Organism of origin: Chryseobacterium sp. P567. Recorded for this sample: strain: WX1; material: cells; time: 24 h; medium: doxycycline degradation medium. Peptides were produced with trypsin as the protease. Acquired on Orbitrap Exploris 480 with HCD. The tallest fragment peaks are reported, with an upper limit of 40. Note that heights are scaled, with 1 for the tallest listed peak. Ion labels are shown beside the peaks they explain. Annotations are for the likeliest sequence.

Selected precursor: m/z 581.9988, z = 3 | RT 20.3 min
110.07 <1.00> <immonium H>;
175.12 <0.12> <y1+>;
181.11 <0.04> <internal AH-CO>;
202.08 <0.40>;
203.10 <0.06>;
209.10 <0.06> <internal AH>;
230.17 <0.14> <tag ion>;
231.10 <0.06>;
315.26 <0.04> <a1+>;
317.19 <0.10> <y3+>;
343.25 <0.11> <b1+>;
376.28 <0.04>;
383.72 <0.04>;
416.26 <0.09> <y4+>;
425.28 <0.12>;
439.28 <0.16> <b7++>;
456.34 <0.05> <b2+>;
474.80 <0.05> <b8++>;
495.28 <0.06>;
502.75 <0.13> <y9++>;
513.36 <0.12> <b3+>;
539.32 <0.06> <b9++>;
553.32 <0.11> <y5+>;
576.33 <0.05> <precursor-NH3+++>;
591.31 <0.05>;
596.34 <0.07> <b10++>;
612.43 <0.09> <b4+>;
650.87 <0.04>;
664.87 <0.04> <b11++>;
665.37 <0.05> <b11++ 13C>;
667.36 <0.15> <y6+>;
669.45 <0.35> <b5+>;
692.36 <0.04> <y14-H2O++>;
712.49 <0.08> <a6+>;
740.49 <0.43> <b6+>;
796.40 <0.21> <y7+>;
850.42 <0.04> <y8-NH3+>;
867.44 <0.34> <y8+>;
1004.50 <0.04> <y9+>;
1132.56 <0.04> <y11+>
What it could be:
1) (+229.16)-LIGVGAHAENHVAAR (0.99)
Modified residues: a TMT 6/10/11-plex tag on the N-terminus | Mass error: +0.2 ppm | Intensity explained: 83% | Bonds covered: 13 of 14 | Measured neutral mass: 1742.975 Da | Peptide ends: one end was not made by the enzyme | Residues the ladder does not order: none